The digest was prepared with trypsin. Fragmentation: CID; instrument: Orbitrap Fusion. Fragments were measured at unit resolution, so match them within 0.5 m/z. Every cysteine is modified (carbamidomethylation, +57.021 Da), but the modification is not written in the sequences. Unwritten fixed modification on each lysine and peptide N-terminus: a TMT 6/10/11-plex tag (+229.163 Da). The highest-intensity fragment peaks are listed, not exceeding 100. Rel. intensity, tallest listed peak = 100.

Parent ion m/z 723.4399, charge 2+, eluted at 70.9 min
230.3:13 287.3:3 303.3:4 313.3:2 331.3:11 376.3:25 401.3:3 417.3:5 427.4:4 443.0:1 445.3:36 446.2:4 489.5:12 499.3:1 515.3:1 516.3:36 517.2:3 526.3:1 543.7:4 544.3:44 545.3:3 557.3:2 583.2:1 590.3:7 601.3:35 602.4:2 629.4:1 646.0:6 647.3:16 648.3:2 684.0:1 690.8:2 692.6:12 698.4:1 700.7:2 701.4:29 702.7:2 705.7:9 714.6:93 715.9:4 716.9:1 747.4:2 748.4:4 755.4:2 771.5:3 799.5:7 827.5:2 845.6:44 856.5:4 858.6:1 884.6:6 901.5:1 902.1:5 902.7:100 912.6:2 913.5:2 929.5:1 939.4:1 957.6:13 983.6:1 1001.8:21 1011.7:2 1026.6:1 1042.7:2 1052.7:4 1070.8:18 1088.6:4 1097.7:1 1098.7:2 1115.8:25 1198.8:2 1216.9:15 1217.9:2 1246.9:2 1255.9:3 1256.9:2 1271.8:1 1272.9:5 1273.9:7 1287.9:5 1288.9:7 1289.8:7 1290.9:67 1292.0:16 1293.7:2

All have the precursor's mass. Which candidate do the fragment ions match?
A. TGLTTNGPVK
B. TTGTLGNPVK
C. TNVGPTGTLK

C

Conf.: very strong, 99%
Annotated peaks: 303.3 [a1]; 331.3 [b1]; 376.3 [y1]; 417.3 [a2]; 427.4 [b2-H2O]; 445.3 [b2]; 446.2 [b2 iso1]; 489.5 [y2]; 516.3 [a3]; 544.3 [b3]; 545.3 [b3 iso1]; 590.3 [y3]; 601.3 [b4]; 602.4 [b4 iso1]; 647.3 [y4]; 648.3 [y4 iso1]; 714.6 [parent-H2O++]; 748.4 [y5]; 771.5 [a6]; 799.5 [b6]; 827.5 [y6-H2O]; 845.6 [y6]; 856.5 [b7]; 884.6 [y7-H2O]; 902.7 [y7]; 957.6 [b8]; 1001.8 [y8]; 1042.7 [a9]; 1052.7 [b9-H2O]; 1070.8 [b9]; 1098.7 [y9-NH3]; 1115.8 [y9]